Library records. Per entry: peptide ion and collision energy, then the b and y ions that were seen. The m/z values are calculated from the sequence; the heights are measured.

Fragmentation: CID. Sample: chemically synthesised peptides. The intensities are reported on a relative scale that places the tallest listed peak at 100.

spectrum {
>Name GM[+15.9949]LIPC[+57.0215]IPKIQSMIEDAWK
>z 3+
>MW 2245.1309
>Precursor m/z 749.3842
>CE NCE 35
#m/z	Int.	ion
205.064	1	b(2)
260.132	1	y(4)²⁺
318.148	8	b(3)
333.192	1	y(2)
381.195	1	y(6)²⁺
404.229	1	y(3)
431.232	8	b(4)
490.231	1	y(8)²⁺
513.777	1	b(9)²⁺
519.256	1	y(4)
528.285	1	b(5)
570.319	1	b(10)²⁺
634.349	2	b(11)²⁺
648.299	1	y(5)
677.865	1	b(12)²⁺
688.316	1	b(6)
723.376	4	y(12)²⁺
743.385	1	b(13)²⁺
761.383	1	y(6)
779.919	1	y(13)²⁺
799.927	1	b(14)²⁺
801.400	2	b(7)
859.934	1	y(14)²⁺
864.448	1	b(15)²⁺
892.423	1	y(7)
898.453	1	b(8)
908.460	100	y(15)²⁺
957.480	1	b(17)²⁺
965.002	8	y(16)²⁺
979.455	3	y(8)
1021.544	8	y(17)²⁺
1026.547	1	b(9)
1050.520	1	b(18)²⁺
1095.062	1	y(18)²⁺
1107.514	1	y(9)
1139.632	1	b(10)
1220.598	1	y(10)
1348.693	1	y(11)
1354.722	1	b(12)
1445.746	1	y(12)
1485.763	1	b(13)
1558.830	1	y(13)
1815.913	1	y(15)
}

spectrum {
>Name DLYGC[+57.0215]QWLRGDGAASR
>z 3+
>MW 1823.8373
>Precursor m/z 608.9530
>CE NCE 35
#m/z	Int.	ion
175.119	1	y(1)
229.118	6	b(2)
231.127	1	y(5)²⁺
262.151	1	y(2)
317.151	1	y(7)²⁺
333.188	2	y(3)
392.182	7	b(3)
395.202	13	y(8)²⁺
404.225	2	y(4)
449.203	2	b(4)
451.744	5	y(9)²⁺
461.247	5	y(5)
544.783	4	y(10)²⁺
576.274	2	y(6)
596.782	11	b(9)²⁺
625.293	2	b(10)²⁺
633.295	9	y(7)
682.806	5	b(11)²⁺
688.828	11	y(12)²⁺
711.317	5	b(12)²⁺
717.339	65	y(13)²⁺
737.292	1	b(6)
746.836	3	b(13)²⁺
782.354	2	b(14)²⁺
798.870	100	y(14)²⁺
825.870	1	b(15)²⁺
902.480	1	y(9)
923.372	1	b(7)
1036.456	4	b(8)
1088.560	1	y(10)
1216.618	1	y(11)
}

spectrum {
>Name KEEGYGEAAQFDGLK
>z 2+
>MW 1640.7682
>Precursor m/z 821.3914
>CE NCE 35
#m/z	Int.	ion
258.145	7	b(2)
260.197	1	y(2)
317.218	47	y(3)
387.187	13	b(3)
397.172	1	b(7)²⁺
425.227	1	y(8)²⁺
432.245	14	y(4)
432.690	14	b(8)²⁺
444.209	3	b(4)
468.209	1	b(9)²⁺
518.259	4	y(10)²⁺
532.238	2	b(10)²⁺
579.314	34	y(5)
599.791	1	y(11)²⁺
605.772	2	b(11)²⁺
607.272	25	b(5)
628.301	1	y(12)²⁺
663.286	1	b(12)²⁺
664.294	9	b(6)
692.823	5	y(13)²⁺
707.372	23	y(6)
748.339	6	b(14)²⁺
757.344	14	y(14)²⁺
778.409	45	y(7)
793.336	31	b(7)
849.446	66	y(8)
864.373	18	b(8)
935.411	22	b(9)
978.489	20	y(9)
1035.510	100	y(10)
1063.469	22	b(10)
1198.574	20	y(11)
1210.537	9	b(11)
1255.595	55	y(12)
1325.564	98	b(12)
1382.586	11	b(13)
1384.638	48	y(13)
1495.670	34	b(14)
1513.681	39	y(14)
}

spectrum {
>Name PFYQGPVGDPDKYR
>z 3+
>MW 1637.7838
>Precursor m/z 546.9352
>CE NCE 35
#m/z	Int.	ion
175.119	1	y(1)
233.642	2	y(3)²⁺
245.128	12	b(2)
291.156	1	y(4)²⁺
338.182	2	y(2)
339.682	25	y(5)²⁺
397.196	1	y(6)²⁺
408.192	6	b(3)
425.706	5	y(7)²⁺
466.277	5	y(3)
475.241	1	y(8)²⁺
523.767	4	y(9)²⁺
536.250	9	b(4)
552.278	4	y(10)²⁺
581.304	4	y(4)
593.272	5	b(5)
616.307	10	y(11)²⁺
651.312	1	b(12)²⁺
678.357	15	y(5)
690.325	1	b(6)
697.839	100	y(12)²⁺
732.843	1	b(13)²⁺
771.373	18	y(13)²⁺
789.393	1	b(7)
793.384	1	y(6)
846.414	1	b(8)
850.405	5	y(7)
949.474	1	y(8)
961.441	8	b(9)
1046.526	1	y(9)
1058.494	1	b(10)
1103.548	1	y(10)
1173.521	1	b(11)
}

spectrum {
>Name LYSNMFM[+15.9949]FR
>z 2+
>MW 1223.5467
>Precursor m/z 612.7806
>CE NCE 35
#m/z	Int.	ion
175.119	1	y(1)
277.155	20	b(2)
308.649	1	y(4)²⁺
322.187	13	y(2)
364.187	7	b(3)
374.169	1	y(5)²⁺
431.191	1	y(6)²⁺
469.223	14	y(3)
474.707	18	y(7)²⁺
478.230	4	b(4)
556.239	13	y(8)²⁺
616.291	1	y(4)
747.332	13	y(5)
756.339	4	b(6)
861.375	19	y(6)
903.374	5	b(7)
948.407	100	y(7)
1050.442	3	b(8)
1111.470	2	y(8)
}

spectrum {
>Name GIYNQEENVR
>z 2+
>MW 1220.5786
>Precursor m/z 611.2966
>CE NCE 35
#m/z	Int.	ion
171.113	1	b(2)
334.176	20	b(3)
388.230	49	y(3)
448.219	13	b(4)
576.278	27	b(5)
582.786	3	y(9)²⁺
646.315	90	y(5)
705.320	15	b(6)
774.374	59	y(6)
834.363	12	b(7)
888.417	100	y(7)
948.406	10	b(8)
1047.474	24	b(9)
1051.480	40	y(8)
1164.564	1	y(9)
}

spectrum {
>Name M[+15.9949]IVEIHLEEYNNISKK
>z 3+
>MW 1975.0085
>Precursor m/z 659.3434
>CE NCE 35
#m/z	Int.	ion
261.127	6	b(2)
275.208	1	y(2)
295.187	1	y(5)²⁺
352.208	1	y(6)²⁺
360.195	5	b(3)
362.240	1	y(3)
370.194	1	b(6)²⁺
433.740	4	y(7)²⁺
475.324	1	y(4)
489.238	5	b(4)
491.257	3	b(8)²⁺
498.261	2	y(8)²⁺
555.779	5	b(9)²⁺
589.367	4	y(5)
602.322	7	b(5)
619.325	7	y(10)²⁺
637.310	9	b(10)²⁺
687.854	5	y(11)²⁺
694.332	2	b(11)²⁺
703.410	2	y(6)
739.381	2	b(6)
751.353	3	b(12)²⁺
808.918	26	y(13)²⁺
851.411	6	b(14)²⁺
852.465	3	b(7)
858.452	100	y(14)²⁺
866.473	9	y(7)
914.994	5	y(15)²⁺
915.459	9	b(15)²⁺
981.507	1	b(8)
995.516	1	y(8)
1110.550	1	b(9)
1124.558	1	y(9)
1237.642	1	y(10)
1374.701	1	y(11)
1701.815	1	b(14)
}

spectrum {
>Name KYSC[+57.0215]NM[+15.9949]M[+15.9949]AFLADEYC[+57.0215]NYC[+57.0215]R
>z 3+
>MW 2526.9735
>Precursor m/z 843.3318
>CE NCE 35
#m/z	Int.	ion
270.118	1	b(4)²⁺
292.166	2	b(2)
327.139	1	b(5)²⁺
335.150	25	y(2)
379.198	2	b(3)
386.647	2	y(5)²⁺
468.179	12	y(6)²⁺
474.175	2	b(7)²⁺
498.213	23	y(3)
509.693	5	b(8)²⁺
532.700	3	y(7)²⁺
539.228	4	b(4)
583.227	15	b(9)²⁺
590.213	12	y(8)²⁺
612.256	53	y(4)
625.732	27	y(9)²⁺
639.769	38	b(10)²⁺
653.271	7	b(5)
675.288	59	b(11)²⁺
682.274	17	y(10)²⁺
732.801	45	b(12)²⁺
772.286	95	y(5)
791.327	6	y(12)²⁺
797.323	100	b(13)²⁺
800.307	10	b(6)
935.350	82	y(6)
938.362	7	y(14)²⁺
947.342	2	b(7)
995.384	5	y(15)²⁺
1018.379	14	b(8)
1064.392	28	y(7)
1075.399	6	y(16)²⁺
1118.915	1	y(17)²⁺
1165.448	21	b(9)
1179.419	63	y(8)
1250.457	39	y(9)
1278.532	17	b(10)
1349.569	13	b(11)
1363.541	10	y(10)
1464.596	3	b(12)
1510.609	3	y(11)
1581.646	1	y(12)
1593.638	4	b(13)
1728.682	1	y(13)
1875.717	1	y(14)
}

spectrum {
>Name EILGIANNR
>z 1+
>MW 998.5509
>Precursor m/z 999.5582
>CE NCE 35
#m/z	Int.	ion
289.162	1	y(2)
356.218	1	b(3)
403.205	3	y(3)
413.239	7	b(4)
474.242	6	y(4)
526.324	3	b(5)
587.326	4	y(5)
597.361	3	b(6)
644.347	14	y(6)
711.404	3	b(7)
757.432	9	y(7)
825.446	2	b(8)
870.516	100	y(8)
}

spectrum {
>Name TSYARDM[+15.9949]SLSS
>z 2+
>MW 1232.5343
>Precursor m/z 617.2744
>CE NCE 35
#m/z	Int.	ion
189.087	2	b(2)
193.082	14	y(2)
290.148	1	b(5)²⁺
306.166	1	y(3)
352.150	2	b(3)
393.198	4	y(4)
406.184	1	y(7)²⁺
421.179	1	b(7)²⁺
423.187	3	b(4)
441.703	1	y(8)²⁺
464.695	5	b(8)²⁺
521.237	46	b(9)²⁺
523.235	37	y(9)²⁺
540.233	5	y(5)
564.753	84	b(10)²⁺
566.751	6	y(10)²⁺
579.289	8	b(5)
655.260	3	y(6)
694.315	7	b(6)
811.361	11	y(7)
841.351	20	b(7)
882.399	16	y(8)
928.383	15	b(8)
1041.467	100	b(9)
1045.462	14	y(9)
1128.499	2	b(10)
1132.494	1	y(10)
}